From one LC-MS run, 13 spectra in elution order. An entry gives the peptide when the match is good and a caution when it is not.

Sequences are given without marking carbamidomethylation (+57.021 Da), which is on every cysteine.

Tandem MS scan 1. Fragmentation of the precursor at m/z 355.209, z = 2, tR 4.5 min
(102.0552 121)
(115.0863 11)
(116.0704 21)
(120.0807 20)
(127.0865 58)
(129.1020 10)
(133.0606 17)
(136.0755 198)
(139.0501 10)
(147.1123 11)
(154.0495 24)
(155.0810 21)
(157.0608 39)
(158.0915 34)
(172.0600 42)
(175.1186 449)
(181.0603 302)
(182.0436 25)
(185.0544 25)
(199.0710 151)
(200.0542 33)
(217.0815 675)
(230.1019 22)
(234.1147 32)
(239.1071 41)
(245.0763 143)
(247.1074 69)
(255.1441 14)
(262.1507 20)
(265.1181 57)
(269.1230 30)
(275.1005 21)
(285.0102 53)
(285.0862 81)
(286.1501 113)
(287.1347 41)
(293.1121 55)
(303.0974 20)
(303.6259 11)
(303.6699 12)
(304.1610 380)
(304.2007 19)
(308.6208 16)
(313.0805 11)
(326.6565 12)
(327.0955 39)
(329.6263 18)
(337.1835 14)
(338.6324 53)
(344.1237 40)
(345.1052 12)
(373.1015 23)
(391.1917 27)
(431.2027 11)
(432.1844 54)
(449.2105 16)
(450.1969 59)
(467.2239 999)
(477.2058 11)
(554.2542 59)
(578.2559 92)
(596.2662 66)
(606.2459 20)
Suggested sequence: not identified

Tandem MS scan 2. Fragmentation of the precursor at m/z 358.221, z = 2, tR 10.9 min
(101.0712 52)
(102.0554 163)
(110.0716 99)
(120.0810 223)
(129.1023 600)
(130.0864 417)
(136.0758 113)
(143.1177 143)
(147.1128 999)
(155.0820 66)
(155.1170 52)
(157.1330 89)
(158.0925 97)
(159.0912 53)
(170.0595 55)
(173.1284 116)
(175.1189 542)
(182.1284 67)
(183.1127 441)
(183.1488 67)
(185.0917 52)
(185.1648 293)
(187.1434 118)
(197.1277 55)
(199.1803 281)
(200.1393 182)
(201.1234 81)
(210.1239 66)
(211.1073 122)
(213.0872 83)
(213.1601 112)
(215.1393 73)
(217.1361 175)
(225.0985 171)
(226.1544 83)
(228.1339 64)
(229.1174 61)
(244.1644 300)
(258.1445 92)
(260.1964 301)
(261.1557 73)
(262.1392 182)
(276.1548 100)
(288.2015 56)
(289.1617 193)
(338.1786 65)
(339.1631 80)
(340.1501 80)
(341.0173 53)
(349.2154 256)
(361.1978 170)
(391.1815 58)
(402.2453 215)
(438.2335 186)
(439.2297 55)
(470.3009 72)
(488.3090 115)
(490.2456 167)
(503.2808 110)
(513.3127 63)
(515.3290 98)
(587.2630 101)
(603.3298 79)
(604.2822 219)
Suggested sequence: not identified

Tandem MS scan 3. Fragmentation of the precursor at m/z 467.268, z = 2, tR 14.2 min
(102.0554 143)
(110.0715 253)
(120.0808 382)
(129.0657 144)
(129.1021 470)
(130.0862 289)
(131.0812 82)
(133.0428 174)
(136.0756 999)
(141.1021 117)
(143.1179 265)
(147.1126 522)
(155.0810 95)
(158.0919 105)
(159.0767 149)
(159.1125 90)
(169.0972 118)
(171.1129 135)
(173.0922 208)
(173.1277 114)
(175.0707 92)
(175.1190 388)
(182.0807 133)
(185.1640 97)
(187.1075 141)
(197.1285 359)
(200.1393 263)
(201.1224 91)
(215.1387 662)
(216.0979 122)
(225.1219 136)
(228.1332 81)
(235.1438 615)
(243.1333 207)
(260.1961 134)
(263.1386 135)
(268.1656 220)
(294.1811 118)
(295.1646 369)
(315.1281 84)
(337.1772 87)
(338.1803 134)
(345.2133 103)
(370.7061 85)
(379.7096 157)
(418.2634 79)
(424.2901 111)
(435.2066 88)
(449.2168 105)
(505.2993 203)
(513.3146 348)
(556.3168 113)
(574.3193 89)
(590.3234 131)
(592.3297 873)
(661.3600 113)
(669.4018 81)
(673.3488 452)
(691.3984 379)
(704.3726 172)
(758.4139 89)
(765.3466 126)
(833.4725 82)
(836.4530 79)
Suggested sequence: ELVSSGTIK
Confidence in the match: probable, 95%
Bonds covered: 6 of 8
Assignments: y1 at 147.1126; y2 at 260.1961; y4 at 418.2634; y5 at 505.2993; y6 at 592.3297; y7 at 691.3984; b2 at 243.1333; y1-H2O at 129.1021; y1-NH3 at 130.0862; y4-NH3 2+ at 201.1224; y6-H2O at 574.3193; b2-H2O at 225.1219; a1 at 102.0554; a2 at 215.1387

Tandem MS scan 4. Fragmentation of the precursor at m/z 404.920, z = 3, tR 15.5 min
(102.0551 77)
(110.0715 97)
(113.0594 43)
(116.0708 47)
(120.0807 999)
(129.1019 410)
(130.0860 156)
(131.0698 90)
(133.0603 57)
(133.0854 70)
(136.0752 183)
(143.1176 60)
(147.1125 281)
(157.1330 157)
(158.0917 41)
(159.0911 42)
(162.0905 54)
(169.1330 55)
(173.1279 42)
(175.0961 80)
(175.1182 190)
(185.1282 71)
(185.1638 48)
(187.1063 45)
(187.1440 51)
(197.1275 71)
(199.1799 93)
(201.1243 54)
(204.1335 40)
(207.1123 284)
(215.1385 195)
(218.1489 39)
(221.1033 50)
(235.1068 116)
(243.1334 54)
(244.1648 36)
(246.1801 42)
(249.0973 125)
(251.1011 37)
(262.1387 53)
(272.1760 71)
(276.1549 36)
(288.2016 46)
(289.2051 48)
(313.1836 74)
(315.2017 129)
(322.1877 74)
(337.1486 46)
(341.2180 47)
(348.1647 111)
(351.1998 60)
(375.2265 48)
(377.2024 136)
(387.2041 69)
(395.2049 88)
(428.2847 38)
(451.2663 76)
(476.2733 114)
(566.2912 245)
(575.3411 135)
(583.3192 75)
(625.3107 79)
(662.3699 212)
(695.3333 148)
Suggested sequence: no confident match

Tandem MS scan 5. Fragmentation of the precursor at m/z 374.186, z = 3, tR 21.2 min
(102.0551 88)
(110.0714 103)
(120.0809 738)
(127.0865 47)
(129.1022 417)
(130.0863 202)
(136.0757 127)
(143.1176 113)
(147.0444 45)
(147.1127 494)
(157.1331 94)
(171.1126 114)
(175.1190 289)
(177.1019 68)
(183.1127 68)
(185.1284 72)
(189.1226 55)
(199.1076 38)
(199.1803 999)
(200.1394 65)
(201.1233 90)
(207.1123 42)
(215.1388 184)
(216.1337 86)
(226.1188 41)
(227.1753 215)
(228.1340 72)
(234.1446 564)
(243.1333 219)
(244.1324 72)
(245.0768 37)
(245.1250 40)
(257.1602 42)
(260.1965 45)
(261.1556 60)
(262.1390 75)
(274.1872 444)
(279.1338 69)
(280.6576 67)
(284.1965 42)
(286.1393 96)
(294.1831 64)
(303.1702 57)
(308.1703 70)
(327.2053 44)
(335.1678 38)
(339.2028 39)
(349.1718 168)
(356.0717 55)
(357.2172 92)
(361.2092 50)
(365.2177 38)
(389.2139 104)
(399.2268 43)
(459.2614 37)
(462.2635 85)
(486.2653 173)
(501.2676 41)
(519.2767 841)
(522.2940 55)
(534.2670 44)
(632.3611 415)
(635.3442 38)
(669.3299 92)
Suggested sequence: no reliable match

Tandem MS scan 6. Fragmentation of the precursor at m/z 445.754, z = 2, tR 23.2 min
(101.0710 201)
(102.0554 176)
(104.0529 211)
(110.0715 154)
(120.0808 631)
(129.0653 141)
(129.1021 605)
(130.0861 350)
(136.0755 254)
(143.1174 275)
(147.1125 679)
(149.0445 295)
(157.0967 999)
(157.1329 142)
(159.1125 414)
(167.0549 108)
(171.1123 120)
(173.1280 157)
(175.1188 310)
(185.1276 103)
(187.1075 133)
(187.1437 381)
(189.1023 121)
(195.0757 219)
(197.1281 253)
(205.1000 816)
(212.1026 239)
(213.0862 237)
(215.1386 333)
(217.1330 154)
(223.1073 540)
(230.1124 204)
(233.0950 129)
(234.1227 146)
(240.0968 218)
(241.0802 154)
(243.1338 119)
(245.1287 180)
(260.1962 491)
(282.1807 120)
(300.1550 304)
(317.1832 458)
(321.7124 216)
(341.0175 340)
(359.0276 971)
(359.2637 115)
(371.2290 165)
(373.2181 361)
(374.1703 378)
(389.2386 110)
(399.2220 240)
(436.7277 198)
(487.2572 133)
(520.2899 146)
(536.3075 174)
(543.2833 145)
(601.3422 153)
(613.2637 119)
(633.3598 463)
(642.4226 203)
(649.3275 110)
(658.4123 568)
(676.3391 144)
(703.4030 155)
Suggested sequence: TMGEIVIK
Confidence in the match: possible, 45%
Other contenders: TMGEIVLK (unlikely, 10%)
I/L variants: identical fragment masses.
Assignments (top candidate): y1 at 147.1125; y2 at 260.1962; y3 at 359.2637; y6 at 658.4123; b2 at 233.0950; y1-H2O at 129.1021; y1-NH3 at 130.0861; a2 at 205.1000; Imm-E at 102.0554; Imm-M at 104.0529

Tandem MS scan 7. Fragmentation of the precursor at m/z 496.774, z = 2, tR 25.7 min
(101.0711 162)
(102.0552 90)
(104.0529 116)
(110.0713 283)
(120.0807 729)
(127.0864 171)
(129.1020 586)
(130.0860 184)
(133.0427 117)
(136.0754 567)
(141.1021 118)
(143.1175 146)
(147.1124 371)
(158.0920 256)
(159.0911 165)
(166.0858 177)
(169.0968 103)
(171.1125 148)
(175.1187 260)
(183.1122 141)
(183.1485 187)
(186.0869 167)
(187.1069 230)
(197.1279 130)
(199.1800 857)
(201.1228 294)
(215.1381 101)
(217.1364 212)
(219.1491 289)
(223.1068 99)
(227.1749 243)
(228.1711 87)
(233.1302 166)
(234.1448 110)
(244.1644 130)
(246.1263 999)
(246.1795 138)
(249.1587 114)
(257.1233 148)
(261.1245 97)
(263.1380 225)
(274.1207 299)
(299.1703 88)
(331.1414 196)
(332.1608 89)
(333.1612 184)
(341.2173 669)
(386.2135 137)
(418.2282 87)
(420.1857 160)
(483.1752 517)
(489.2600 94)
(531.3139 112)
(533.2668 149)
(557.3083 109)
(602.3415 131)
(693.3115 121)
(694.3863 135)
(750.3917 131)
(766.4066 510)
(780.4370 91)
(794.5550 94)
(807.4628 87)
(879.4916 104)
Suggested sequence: VSFQLSSPK
Confidence in the match: likely, 80%
Assignments: y1 at 147.1124; y2 at 244.1644; y4 at 418.2282; y5 at 531.3139; b2 at 187.1069; y1-H2O at 129.1020; y1-NH3 at 130.0860; b2-H2O at 169.0968; b5-H2O at 557.3083; Imm-Q at 101.0711; Imm-F at 120.0807

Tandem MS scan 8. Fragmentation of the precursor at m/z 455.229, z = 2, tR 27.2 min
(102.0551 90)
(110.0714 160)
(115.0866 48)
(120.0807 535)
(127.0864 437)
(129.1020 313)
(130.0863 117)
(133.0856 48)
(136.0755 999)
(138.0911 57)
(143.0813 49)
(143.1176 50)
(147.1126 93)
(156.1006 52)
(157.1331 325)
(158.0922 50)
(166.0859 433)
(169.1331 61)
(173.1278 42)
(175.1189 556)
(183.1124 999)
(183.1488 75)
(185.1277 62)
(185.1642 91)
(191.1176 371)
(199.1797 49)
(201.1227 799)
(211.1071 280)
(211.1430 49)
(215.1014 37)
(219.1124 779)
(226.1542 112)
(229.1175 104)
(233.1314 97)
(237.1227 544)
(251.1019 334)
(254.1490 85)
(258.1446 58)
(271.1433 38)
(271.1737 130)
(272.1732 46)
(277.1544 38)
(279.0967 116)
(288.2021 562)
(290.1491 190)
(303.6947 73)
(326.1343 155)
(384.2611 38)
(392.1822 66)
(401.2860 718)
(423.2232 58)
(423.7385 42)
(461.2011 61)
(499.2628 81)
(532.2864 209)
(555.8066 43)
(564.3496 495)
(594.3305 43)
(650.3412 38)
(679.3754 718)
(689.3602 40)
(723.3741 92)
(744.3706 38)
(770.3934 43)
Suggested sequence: no peptide assigned

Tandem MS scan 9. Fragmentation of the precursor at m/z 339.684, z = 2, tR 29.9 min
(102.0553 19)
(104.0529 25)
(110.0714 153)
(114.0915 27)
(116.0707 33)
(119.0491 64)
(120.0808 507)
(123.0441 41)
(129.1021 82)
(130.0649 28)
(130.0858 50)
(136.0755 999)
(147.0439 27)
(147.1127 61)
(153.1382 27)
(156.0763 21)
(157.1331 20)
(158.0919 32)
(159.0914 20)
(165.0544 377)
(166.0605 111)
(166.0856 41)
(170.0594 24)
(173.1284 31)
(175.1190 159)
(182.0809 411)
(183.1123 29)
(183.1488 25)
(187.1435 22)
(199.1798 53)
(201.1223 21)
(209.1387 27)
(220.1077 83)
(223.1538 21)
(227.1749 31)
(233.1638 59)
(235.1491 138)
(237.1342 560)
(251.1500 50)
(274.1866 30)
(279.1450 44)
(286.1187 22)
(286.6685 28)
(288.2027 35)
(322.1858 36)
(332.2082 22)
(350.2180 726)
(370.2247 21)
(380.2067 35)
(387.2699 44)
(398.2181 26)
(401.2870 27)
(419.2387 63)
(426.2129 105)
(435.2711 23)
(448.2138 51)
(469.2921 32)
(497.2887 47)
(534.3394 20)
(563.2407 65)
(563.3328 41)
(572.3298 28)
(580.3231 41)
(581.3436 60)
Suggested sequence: no confident match

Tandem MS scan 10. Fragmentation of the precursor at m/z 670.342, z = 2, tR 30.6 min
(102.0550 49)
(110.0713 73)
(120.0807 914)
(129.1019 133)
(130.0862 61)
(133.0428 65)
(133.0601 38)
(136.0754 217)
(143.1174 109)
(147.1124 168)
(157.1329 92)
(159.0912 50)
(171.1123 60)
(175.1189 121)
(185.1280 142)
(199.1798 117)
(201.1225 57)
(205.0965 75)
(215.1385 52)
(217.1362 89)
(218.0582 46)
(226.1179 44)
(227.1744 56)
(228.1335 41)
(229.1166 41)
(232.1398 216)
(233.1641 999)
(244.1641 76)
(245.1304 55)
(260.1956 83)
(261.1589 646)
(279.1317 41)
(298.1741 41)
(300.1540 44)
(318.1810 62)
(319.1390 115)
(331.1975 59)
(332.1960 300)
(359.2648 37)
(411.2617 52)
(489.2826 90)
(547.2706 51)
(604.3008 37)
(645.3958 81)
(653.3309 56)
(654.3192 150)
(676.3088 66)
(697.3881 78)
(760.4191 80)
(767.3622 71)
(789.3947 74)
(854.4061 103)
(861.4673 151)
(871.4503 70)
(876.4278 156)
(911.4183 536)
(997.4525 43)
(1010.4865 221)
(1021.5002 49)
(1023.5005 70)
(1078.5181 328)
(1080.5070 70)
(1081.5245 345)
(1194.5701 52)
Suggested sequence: unassigned
Several fragments fit a peptide of similar m/z: FGNFSIESESPK/2 at m/z 671.31, with y1 at 147.1124; b2 at 205.0965; y2 at 244.1641; b3 at 319.1390; y3 at 331.1975; y5 at 547.2706; y7 at 789.3947; y8 at 876.4278; y9 at 1023.5005; y11 at 1194.5701

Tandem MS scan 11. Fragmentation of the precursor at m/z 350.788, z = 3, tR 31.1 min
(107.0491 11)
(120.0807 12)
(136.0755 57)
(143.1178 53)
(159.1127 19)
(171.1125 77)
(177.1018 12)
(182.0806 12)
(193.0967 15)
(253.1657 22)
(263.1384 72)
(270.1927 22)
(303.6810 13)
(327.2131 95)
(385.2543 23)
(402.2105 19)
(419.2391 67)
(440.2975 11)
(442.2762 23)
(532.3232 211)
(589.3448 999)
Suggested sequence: no peptide assigned

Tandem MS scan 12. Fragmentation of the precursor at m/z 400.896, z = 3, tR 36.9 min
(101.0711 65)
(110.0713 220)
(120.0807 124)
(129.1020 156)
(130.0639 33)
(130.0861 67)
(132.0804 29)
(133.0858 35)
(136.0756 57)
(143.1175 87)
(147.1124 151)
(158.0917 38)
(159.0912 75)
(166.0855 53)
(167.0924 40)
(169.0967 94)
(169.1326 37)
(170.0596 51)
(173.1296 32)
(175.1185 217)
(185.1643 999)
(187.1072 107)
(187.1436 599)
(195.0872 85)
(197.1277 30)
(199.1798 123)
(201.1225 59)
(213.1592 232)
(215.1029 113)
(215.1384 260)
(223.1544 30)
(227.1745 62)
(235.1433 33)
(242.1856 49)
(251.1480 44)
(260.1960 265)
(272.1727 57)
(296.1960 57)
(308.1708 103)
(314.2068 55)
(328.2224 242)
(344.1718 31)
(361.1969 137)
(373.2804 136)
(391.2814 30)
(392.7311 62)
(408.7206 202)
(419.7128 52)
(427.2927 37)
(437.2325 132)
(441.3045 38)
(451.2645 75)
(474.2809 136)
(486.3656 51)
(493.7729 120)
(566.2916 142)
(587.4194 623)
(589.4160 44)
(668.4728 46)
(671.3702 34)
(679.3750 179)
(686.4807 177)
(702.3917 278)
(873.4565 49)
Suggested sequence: TLIGAGEVRER
Confidence in the match: possible, 55%
Assignments: y1 at 175.1185; y7 2+ at 408.7206; y8 at 873.4565; y8 2+ at 437.2325; y9 2+ at 493.7729; b2 at 215.1384; b3 at 328.2224; y1-NH3 at 158.0917; b2-H2O at 197.1277; a2 at 187.1436

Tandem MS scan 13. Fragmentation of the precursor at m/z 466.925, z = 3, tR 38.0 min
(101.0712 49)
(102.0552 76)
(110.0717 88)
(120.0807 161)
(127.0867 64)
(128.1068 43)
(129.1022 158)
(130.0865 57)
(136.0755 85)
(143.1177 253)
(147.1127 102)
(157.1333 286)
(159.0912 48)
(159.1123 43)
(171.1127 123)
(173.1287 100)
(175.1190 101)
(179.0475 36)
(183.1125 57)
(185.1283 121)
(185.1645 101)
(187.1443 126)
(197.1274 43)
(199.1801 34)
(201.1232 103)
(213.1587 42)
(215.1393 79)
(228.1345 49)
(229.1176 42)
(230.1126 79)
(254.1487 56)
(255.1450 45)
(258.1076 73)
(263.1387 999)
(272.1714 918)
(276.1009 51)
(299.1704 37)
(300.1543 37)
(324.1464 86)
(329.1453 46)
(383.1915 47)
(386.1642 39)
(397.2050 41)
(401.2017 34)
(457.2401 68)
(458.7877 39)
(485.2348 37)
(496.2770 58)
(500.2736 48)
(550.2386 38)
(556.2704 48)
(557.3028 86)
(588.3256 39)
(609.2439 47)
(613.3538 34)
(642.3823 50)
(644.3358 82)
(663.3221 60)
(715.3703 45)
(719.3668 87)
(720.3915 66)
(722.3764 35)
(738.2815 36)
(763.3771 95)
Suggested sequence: unassigned

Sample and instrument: The sample material stems from Arabidopsis thaliana. The study looks for proteins that interact with QQS in Arabidopsis anthers at flower stages 12-15. Anthers from plants overexpressing tagged QQS (35S:QQS-Flag or 35S:QQS-GFP) and from wild type were immunoprecipitated with anti-FLAG or anti-GFP and analysed by MS. Wild type serves as the background control for each tag. Sample details: material: anthers; time: flower stage 12-15; genotype: wild type; extract: anti-FLAG immunoprecipitation. Proteins were digested with trypsin. Spectra from LTQ, fragmentation method HCD.